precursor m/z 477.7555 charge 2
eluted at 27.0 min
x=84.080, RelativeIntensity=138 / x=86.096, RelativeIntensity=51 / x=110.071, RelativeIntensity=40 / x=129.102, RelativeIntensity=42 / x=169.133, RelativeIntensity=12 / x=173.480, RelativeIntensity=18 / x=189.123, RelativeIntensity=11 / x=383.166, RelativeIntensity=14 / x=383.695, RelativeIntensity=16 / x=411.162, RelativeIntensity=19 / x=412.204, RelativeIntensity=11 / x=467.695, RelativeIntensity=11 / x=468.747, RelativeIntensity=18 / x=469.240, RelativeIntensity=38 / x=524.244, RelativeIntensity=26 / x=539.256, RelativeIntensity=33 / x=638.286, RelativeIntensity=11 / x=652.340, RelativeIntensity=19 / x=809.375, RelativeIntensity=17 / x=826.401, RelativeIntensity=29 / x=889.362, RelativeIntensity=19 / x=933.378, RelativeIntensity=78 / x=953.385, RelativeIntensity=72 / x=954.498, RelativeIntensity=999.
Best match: KSADHLNGL
P(correct): 99%
Mods: none
Monoisotopic mass: 953.4930 Da
Precursor error: +3.6 ppm
Matched intensity: 82%
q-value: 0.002
Order not fixed by the main ion series: S2-H5
Annotation:
- 189.123: y2
- 826.401: y8
- 539.256: b5
- 652.340: b6
- 383.695: b7 2+
- 412.204: b8 2+
- 809.375: y8-NH3
- 468.747: p-H2O 2+
- 469.240: p-NH3 2+
- 954.498: p
- 84.080: immonium K-NH3
- 86.096: immonium L/I
- 110.071: immonium H

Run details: Organism of origin: Homo sapiens. Sample conditions: run type: fraction series; strain: SK-N-MC expressing HLA-A*02:01; material: cells; health: Ewing sarcoma; treatment: untreated; extract: HLA class I peptides (bb7.2 immunoprecipitation); fraction: 4. Digestion: none; peptides measured without protease treatment. Acquired on Orbitrap Fusion.